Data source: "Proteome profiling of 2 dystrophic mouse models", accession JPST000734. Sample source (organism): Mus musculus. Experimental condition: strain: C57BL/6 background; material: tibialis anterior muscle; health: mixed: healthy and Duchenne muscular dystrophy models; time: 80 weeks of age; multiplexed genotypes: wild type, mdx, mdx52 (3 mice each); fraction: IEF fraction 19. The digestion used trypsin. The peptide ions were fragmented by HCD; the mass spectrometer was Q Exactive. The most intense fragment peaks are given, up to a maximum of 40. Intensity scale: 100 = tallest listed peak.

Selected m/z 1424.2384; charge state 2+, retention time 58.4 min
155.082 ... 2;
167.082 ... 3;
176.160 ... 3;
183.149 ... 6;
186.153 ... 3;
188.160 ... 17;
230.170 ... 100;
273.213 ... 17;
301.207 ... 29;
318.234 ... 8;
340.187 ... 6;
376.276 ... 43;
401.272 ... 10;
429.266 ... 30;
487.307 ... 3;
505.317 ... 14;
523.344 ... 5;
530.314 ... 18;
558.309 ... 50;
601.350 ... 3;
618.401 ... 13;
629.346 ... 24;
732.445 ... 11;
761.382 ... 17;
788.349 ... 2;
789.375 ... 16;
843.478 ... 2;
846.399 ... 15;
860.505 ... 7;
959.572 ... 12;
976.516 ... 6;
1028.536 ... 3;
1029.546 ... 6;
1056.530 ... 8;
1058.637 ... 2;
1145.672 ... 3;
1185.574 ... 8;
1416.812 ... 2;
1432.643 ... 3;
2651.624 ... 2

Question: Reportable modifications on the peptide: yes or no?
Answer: Yes. To report: a TMT 6/10/11-plex tag on the N-terminus, carbamidomethylation on C5 and a TMT 6/10/11-plex tag on K22.

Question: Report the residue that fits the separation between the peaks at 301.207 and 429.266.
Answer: Gap of 128.059 observed, consistent with residue mass 128.059 for glutamine (Q).

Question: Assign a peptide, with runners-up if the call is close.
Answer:
* [TMT6plex]-AQEAC[Carbamidomethyl]GPLEMDSALSVVQNLEK[TMT6plex] (99%)

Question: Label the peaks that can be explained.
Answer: 155.082 = internal GP, 230.170 = whole tag, 273.213 = a1, 301.207 = b1, 340.187 = internal PLE, 376.276 = y1, 401.272 = a2, 429.266 = b2, 487.307 = y2-H2O, 505.317 = y2, 530.314 = a3, 558.309 = b3, 601.350 = a4, 618.401 = y3, 629.346 = b4, 732.445 = y4, 761.382 = a5, 789.375 = b5, 843.478 = y5-NH3, 846.399 = b6, 860.505 = y5, 959.572 = y6, 1028.536 = a8, 1056.530 = b8, 1058.637 = y7, 1145.672 = y8, 1185.574 = b9, 1416.812 = y11

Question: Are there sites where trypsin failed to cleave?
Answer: Missed cleavages: none.

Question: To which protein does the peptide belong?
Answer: Talin-1 (Tln1, P26039), residues 1041 to 1062.

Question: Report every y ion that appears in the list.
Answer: y1, y2, y3, y4, y5, y6, y7, y8 and y11.